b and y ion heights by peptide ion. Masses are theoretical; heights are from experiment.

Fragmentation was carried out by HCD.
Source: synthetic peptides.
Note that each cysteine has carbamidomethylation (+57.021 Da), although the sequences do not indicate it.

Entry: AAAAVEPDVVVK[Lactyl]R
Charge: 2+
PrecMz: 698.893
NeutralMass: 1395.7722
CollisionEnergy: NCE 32
MZ	abundance	annotation
884.520	999	y7
285.156	551	b4
1013.563	464	y8
214.119	400	b3
175.119	332	y1
1112.631	255	y9
143.081	219	b2
513.267	122	b6
1183.668	119	y10
672.440	115	y5
384.224	103	b5
474.303	82	y3
442.764	80	y7^2
663.375	68	y12^2
573.372	47	y4
1254.705	39	y11
375.235	37	y2
787.467	20	y6
725.346	8	b8
610.320	7	b7
1022.552	4	b11

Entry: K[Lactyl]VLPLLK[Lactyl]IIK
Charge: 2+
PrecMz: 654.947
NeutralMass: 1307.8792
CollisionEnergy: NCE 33
MZ	abundance	annotation
896.618	999	y7
300.192	632	b2
1009.702	628	y8
413.276	235	b3
147.113	177	y1
448.813	141	y7^2
573.397	106	y4
686.481	88	y5
1108.770	79	y9
799.565	66	y6
525.352	58	b8^2
373.281	40	y3
736.497	38	b6
260.197	37	y2
505.355	20	y8^2
936.613	14	b7

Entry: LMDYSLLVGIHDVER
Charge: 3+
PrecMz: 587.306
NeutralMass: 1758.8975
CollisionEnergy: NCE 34
MZ	abundance	annotation
825.421	999	y7
924.490	713	y8
1037.574	424	y9
655.316	300	y5
175.119	171	y1
403.230	156	y3
518.257	136	y4
462.749	130	y8^2
360.159	123	b3
1237.690	109	y11
519.291	106	y9^2
328.162	103	y5^2
768.400	101	y6
245.132	94	b2
1150.658	88	y10
619.349	74	y11^2
413.214	70	y7^2
575.833	66	y10^2
758.394	59	y13^2
823.914	28	y14^2
700.880	26	y12^2
384.704	24	y6^2
304.162	23	y2
610.254	20	b5
723.338	16	b6